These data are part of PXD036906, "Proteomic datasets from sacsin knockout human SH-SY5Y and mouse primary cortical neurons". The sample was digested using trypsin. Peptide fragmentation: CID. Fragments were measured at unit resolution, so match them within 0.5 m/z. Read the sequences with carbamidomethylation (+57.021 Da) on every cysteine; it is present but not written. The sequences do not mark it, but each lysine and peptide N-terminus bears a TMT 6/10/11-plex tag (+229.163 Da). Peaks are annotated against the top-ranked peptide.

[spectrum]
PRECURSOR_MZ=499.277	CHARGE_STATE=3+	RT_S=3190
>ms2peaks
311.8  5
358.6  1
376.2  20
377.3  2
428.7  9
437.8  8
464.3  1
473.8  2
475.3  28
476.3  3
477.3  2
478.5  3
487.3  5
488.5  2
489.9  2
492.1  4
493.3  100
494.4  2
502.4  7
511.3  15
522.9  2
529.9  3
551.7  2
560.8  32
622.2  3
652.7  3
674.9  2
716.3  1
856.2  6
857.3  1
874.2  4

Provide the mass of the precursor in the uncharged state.
It is 1494.809 Da, since (m/z − 1.00728) × 3 gives that value.

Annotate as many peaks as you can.
311.8 [y3++] | 376.2 [y1] | 377.3 [y1 isotope] | 428.7 [b6-H2O++] | 437.8 [b6++] | 475.3 [y2] | 476.3 [y2 isotope] | 493.3 [prec-H2O+++] | 511.3 [b7++] | 560.8 [b8++] | 622.2 [y3] | 716.3 [b4] | 874.2 [b6]

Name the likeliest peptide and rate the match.
DNQEGTFVK
ID confidence: almost certain, 99%

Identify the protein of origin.
Bleomycin hydrolase (Blmh, Q8R016), residues 383 to 391.

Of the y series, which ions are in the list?
y1, y2 and y3.